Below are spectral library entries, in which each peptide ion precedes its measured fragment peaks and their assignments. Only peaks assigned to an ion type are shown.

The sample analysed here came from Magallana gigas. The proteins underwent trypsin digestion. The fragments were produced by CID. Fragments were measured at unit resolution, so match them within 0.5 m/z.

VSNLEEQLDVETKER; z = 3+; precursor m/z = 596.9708
559.55	62	y9++
624.21	177	y10++
688.60	619	y11++
745.11	281	y12++
802.15	999	y13++
845.71	531	y14++
Match confidence: 99%

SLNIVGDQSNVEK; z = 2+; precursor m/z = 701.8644
258.17	33	y2-H2O
276.28	67	y2
315.19	72	b3
400.29	68	a4
428.27	155	b4
489.42	50	y4
499.39	39	a5
509.20	87	b5-H2O
527.29	229	b5
567.45	34	b6-NH3
576.40	101	y5
584.31	48	b6
601.99	143	y11++
819.52	149	y7
827.44	51	b8
859.33	37	y8-NH3
876.42	999	y8
877.40	54	y8 13C
914.53	50	b9
975.47	651	y9
976.56	51	y9 13C
1028.42	39	b10
1088.58	81	y10
1127.54	127	b11
1202.58	39	y11
1239.66	35	b12-NH3
Match confidence: 99%

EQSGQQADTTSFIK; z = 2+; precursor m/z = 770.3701
407.29	268	y3
494.27	272	y4
512.18	166	b5-H2O
595.44	115	y5
640.28	245	b6-H2O
641.78	292	y12++
696.51	202	y6
711.37	327	b7-H2O
760.87	999	precursor-H2O++
811.44	437	y7
882.50	545	y8
927.49	98	b9-H2O
993.49	94	y9-NH3
1010.47	614	y9
1011.45	78	y9 13C
1195.56	84	y11
1282.62	181	y12
1393.63	75	b13
Match confidence: 99%